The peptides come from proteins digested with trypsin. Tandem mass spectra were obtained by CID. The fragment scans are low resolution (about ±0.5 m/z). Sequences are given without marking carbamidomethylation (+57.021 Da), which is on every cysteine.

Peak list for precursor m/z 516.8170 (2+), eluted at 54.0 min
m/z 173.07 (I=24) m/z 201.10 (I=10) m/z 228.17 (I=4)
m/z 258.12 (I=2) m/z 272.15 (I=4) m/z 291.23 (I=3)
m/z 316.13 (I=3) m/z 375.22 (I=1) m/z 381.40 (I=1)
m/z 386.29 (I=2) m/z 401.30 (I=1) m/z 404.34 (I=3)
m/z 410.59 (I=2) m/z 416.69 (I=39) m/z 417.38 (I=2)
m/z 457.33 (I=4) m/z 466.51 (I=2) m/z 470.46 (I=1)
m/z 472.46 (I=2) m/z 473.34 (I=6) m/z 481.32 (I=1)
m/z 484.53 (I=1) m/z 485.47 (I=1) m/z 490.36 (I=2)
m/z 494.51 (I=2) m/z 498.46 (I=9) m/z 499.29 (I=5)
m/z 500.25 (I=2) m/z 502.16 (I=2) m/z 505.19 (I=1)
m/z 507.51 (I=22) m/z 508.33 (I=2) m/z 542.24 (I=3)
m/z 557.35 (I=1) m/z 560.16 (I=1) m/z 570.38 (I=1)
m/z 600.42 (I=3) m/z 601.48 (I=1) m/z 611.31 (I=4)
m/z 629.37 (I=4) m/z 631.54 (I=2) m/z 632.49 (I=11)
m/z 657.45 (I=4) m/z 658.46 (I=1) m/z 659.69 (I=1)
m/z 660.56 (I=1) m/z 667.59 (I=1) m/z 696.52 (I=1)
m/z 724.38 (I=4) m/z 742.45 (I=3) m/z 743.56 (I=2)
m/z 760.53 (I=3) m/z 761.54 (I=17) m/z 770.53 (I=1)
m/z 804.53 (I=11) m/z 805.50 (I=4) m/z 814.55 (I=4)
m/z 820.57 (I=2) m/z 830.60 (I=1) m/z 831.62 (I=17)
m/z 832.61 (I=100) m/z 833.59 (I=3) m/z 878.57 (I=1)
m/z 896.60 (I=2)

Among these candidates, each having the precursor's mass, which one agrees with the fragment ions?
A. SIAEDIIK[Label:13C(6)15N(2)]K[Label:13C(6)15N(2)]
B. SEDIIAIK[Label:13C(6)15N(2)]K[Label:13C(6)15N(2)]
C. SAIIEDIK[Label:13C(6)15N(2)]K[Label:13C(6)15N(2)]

It's A: SIAEDIIK[Label:13C(6)15N(2)]K[Label:13C(6)15N(2)].

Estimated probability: 99%
Interpreted peaks:
y(2) +K[Label:13C(6)15N(2)]K[Label:13C(6)15N(2)] 291.23
y(3) +I 404.34
y(5) +DI 632.49
y(6) +E 761.54
y(7) +A 832.61
y(7)(2+) 416.69
y(8)(2+) +I 473.34
b(2) +SI 201.10
b(3) +A 272.15
b(6) +EDI 629.37
b(7) +I 742.45
y(3)-18 386.29
y(7)-18 814.55
b(6)-18 611.31
b(7)-18 724.38
a(2) 173.07
prec-18(2+) 507.51
y(7) isotope 833.59